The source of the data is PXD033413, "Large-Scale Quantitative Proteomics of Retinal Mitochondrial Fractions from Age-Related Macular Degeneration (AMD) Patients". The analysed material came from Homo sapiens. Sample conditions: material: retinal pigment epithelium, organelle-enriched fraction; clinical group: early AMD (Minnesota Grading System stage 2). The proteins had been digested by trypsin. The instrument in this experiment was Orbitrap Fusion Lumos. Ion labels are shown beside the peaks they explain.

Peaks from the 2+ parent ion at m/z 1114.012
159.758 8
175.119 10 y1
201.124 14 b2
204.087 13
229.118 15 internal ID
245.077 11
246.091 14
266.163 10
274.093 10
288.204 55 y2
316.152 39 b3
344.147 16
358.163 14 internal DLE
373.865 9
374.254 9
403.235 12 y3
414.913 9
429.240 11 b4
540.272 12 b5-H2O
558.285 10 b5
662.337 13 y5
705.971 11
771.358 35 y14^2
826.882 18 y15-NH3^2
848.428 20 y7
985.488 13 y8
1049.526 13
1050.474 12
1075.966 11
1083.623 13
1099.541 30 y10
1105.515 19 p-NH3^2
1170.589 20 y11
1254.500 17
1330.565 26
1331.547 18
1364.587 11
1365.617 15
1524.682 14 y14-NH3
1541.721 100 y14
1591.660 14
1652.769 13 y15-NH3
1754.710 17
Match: SIDLEQPNC(cam)AGGHSVC(cam)VDLR [99%]
Mods: carbamidomethylation on C9 and carbamidomethylation on C16
Theoretical neutral mass: 2226.0158 Da
Intensity explained: 63%
Bonds covered: 13 of 19
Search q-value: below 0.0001
Source protein: Integrin alpha-7 (ITGA7, Q13683)
Position in protein: 531-550
Organism: Homo sapiens
Neutral mass: 2226.009 Da